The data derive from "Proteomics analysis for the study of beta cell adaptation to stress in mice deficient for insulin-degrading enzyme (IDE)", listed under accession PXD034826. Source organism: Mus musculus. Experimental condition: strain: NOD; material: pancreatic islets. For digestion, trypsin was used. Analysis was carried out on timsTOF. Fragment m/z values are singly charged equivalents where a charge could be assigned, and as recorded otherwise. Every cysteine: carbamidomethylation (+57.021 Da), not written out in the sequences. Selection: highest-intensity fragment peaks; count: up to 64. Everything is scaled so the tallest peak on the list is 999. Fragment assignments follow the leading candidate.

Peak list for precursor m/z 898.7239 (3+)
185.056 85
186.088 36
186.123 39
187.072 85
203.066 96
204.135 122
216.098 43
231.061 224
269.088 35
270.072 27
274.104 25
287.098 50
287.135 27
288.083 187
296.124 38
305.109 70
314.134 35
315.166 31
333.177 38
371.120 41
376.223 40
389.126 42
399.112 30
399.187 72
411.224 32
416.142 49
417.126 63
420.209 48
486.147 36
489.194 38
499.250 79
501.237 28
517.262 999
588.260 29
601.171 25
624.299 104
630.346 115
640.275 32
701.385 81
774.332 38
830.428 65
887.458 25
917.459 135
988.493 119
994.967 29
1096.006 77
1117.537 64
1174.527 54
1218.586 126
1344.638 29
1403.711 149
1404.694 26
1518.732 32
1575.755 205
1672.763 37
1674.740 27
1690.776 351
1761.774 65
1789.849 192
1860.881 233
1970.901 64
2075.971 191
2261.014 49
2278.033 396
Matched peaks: 204.14 y2 +GK; 333.18 y3 +E; 420.21 y4 +S; 517.26 y5 +P; 630.35 y6 +L; 701.39 y7 +A; 830.43 y8 +E; 917.46 y9 +S; 988.49 y10 +A; 1117.54 y11 +E; 1218.59 y12 +T; 1403.71 y14 +GK; 1518.73 y15 +D; 1575.76 y16 +G; 1690.78 y17 +D; 1789.85 y18 +V; 1860.88 y19 +A; 994.97 y20^2 +Q; 2075.97 y21 +S; 1096.01 y22^2 +D; 2278.03 y23 +S; 231.06 b2 +DD; 288.08 b3 +G; 417.13 b4 +Q[+0.9840]; 186.12 y2-18; 315.17 y3-18; 499.25 y5-18; 1672.76 y17-18; 2261.01 y23-17; 270.07 b3-18; 399.11 b4-18; 486.15 b5-18; 601.17 b6-18; 203.07 a2; 187.07 int(GQ[+0.9840]); 216.10 int(SQ); 274.10 int(GQ[+0.9840]S); 287.14 int(SQA); 296.12 int(PSE-18); 314.13 int(PSE); 411.22 int(EALP)
Proposed sequence: DDGQ[+0.9840]SDSQAVDGDGKTEASEALPSEGK - 0.80; DDGQSDSQAVDGDGKTEASEALPSEGK picked at isotope +1 - 0.15
Protein: Chromogranin-A (Chga, P26339)
Organism: Mus musculus